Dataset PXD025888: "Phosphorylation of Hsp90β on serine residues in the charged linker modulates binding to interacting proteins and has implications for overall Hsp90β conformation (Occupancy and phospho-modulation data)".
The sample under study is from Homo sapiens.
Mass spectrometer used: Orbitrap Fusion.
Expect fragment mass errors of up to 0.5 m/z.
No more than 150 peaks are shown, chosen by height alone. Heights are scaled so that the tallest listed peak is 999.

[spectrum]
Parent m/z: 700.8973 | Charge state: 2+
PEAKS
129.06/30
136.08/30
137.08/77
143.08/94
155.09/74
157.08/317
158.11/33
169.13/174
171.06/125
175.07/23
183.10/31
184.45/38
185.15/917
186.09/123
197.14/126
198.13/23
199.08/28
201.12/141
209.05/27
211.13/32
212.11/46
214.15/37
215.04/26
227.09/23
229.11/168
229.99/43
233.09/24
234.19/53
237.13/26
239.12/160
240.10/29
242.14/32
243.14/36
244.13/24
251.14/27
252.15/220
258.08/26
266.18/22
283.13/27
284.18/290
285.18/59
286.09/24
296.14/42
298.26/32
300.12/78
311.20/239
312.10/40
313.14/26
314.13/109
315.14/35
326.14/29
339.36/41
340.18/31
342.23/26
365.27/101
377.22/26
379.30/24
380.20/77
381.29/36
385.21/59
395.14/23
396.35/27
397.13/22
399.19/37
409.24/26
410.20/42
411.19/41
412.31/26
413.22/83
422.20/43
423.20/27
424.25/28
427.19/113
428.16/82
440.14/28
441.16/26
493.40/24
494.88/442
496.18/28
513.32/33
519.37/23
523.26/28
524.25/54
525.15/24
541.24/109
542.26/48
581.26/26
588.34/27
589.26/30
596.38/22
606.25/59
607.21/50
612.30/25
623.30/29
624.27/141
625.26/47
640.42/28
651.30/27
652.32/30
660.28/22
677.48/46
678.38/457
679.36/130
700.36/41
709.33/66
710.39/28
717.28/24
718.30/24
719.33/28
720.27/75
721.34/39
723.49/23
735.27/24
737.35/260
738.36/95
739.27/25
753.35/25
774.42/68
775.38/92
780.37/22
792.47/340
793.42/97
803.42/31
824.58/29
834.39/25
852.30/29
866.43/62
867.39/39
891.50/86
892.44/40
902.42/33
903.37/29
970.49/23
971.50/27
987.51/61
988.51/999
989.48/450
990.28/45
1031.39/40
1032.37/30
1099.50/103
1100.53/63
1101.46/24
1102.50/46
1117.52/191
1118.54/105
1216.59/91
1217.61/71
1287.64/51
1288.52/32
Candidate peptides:
1) IAVEPVNPSELPK[+8.0142]: 0.99
PTMs: a heavy SILAC label on K13 | Calculated monoisotopic mass: 1399.7802 Da | Explained intensity: 52% | Protein's organism: Homo sapiens | Neutral mass: 1399.780 Da | Order taken from the database: P8-E10
Fragment matches:
988.51,y9
185.15,b2
678.38,y6
989.48,y9 M+1
494.88,y9 2+
792.47,y7
157.08,a2
284.18,b3
252.15,y2
1117.52,y10
679.36,y6 M+1
1118.54,y10 M+1
1099.50,y10-H2O
365.27,y3
793.42,y7 M+1
775.38,y7-NH3
1216.59,y11
891.50,y8
413.22,b4
137.08,y1-H2O
155.09,y1
1217.61,y11 M+1
774.42,y7-H2O
385.21,a4
234.19,y2-H2O
1287.64,y12
892.44,y8 M+1
1288.52,y12 M+1
803.42,b8-NH3
971.50,y9-NH3
970.49,y9-H2O
395.14,b4-H2O
266.18,b3-H2O